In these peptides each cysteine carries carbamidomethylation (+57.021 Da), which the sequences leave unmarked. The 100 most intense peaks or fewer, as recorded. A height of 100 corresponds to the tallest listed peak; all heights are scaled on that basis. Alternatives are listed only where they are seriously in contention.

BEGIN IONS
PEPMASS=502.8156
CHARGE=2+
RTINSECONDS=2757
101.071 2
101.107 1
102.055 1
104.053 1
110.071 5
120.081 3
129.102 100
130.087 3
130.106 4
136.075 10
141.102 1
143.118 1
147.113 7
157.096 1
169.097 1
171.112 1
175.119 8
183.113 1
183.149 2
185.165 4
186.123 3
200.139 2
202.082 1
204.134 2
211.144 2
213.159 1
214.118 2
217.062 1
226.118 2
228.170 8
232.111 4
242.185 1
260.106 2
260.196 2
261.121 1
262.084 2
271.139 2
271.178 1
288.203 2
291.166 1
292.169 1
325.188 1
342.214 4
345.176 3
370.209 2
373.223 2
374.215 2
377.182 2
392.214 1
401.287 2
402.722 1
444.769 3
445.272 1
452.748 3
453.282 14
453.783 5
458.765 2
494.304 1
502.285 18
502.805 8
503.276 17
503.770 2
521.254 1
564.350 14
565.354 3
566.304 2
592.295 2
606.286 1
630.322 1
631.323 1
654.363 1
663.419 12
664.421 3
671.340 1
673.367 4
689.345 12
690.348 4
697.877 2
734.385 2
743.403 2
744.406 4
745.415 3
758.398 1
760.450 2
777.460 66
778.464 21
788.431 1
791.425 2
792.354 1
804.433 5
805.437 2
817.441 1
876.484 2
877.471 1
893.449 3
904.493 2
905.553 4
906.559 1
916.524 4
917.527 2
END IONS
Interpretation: VKNVYILR
Confidence: 0.99
Modifications: none
Molecular formula: C47H81N13O11
Precursor mass error: -1.2 ppm
Share of listed intensity explained: 38%
Backbone bonds with an ion: 7 of 7
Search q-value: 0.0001
Neutral mass: 1003.617 Da
Order not fixed by the main ion series: none
Fragment ions: imm K 101.107 | imm Y 136.075 | y(1) 175.119 | b(2)-NH3 211.144 | b(2) 228.170 | y(2)-NH3 271.178 | y(2) 288.203 | b(3)-NH3 325.188 | b(3) 342.214 | int(NVY) 377.182 | y(3) 401.287 | y(7)-NH3^2 444.769 | y(7)-NH3^2+i 445.272 | y(7)^2 453.282 | y(7)^2+i 453.783 | parent-NH3^2 494.304 | y(4) 564.350 | y(4)+i 565.354 | y(5) 663.419 | y(5)+i 664.421 | y(6) 777.460 | y(6)+i 778.464 | y(7) 905.553 | y(7)+i 906.559
Probable co-eluting peptide: M[+15.9949]NLSNLKPAEGSTK [z=3] - y(1) 147.113 | b(2) 262.084 | y(4) 392.214 | y(5) 521.254 | y(6) 592.295 | y(7) 689.345 | y(8) 817.441

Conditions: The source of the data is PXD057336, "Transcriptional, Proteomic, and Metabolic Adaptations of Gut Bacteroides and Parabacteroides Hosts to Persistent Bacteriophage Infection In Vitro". The digest was prepared with trypsin. The spectra come from Orbitrap Exploris 480, and fragmentation was by HCD.